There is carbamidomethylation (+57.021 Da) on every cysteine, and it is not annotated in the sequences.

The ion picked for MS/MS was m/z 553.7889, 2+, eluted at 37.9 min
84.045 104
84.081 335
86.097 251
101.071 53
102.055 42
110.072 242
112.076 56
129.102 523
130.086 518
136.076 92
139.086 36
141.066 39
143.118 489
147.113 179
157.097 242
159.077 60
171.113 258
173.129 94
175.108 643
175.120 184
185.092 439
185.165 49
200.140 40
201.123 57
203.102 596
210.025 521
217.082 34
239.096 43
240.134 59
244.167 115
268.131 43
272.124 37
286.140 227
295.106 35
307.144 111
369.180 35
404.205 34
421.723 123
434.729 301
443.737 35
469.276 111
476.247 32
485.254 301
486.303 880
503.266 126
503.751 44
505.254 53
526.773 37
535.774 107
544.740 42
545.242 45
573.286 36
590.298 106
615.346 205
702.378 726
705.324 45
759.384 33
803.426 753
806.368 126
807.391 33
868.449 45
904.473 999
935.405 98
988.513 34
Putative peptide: TTTTSEPLTR (high, 99%)
Precursor mass error: +1.6 ppm; Cleavages seen: 7 of 9; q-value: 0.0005; Neutral mass: 1105.563 Da; Order taken from the database: P7-T9
Fragment matches: 84.045 = immonium E-H2O | 86.097 = immonium L/I | 102.055 = immonium E | 175.108 = a(2) | 175.120 = y(1) | 185.092 = b(2)-H2O | 203.102 = b(2) | 217.082 = int. SE | 286.140 = b(3)-H2O | 443.737 = y(8)-H2O++ | 469.276 = y(4)-NH3 | 486.303 = y(4) | 503.266 = y(9)++ | 615.346 = y(5) | 702.378 = y(6) | 803.426 = y(7) | 904.473 = y(8)

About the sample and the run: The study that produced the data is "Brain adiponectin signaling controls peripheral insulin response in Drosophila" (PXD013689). Origin (species): Drosophila melanogaster. The sample: material: whole larvae lysate; extract: anti-Myc immunoprecipitation. Enzyme: trypsin. The experiment used Q Exactive as its mass spectrometer.